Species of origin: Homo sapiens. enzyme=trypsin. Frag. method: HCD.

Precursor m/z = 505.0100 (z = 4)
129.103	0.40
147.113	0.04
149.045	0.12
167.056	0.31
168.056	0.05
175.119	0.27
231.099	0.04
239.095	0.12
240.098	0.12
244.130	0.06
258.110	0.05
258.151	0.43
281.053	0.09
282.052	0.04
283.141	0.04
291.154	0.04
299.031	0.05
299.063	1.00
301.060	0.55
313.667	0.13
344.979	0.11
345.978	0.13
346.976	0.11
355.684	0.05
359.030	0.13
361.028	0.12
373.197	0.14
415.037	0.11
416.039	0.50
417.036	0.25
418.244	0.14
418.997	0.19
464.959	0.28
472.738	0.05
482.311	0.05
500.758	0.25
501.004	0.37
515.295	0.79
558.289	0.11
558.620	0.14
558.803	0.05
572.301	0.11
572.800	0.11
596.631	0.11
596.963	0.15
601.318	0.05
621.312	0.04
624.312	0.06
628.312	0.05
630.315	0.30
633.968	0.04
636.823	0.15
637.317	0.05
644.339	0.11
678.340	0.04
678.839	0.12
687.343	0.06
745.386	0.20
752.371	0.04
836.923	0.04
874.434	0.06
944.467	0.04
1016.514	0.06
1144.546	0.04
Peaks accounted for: y4 at 515.295 | y4²⁺ at 258.151 | precursor-NH3⁴⁺ iso1 at 501.004 | y17³⁺ at 630.315 | y1 at 175.119 | precursor-NH3⁴⁺ at 500.758 | y6 at 745.386 | b12²⁺ at 636.823 | y16³⁺ iso1 at 596.963 | y15³⁺ iso1 at 558.620 | y6²⁺ at 373.197 | y3 at 418.244 | y5-H2O²⁺ at 313.667 | b13-NH3²⁺ at 678.839 | b11²⁺ iso1 at 572.800 | y15³⁺ at 558.289 | y5 at 644.339 | b11²⁺ at 572.301 | y16³⁺ at 596.631 | b13²⁺ at 687.343 | y7 at 874.434 | y9 at 1016.514 | b12-NH3²⁺ at 628.312 | b13-H2O²⁺ at 678.340 | y15²⁺ at 836.923 | y12²⁺ at 621.312
Sequence: KTDFQRPAGAAETEPKDR, probability 0.99
PTMs: none; Chemical formula: C85H137N27O30; Precursor mass error: +4.2 ppm; From protein: Leukocyte immunoglobulin-like receptor subfamily B member 3 (LILRB3, O75022); Protein's organism: Homo sapiens; Neutral mass: 2016.011 Da; Stretches of unproven order: F4-R6, P7-G9, K16-D17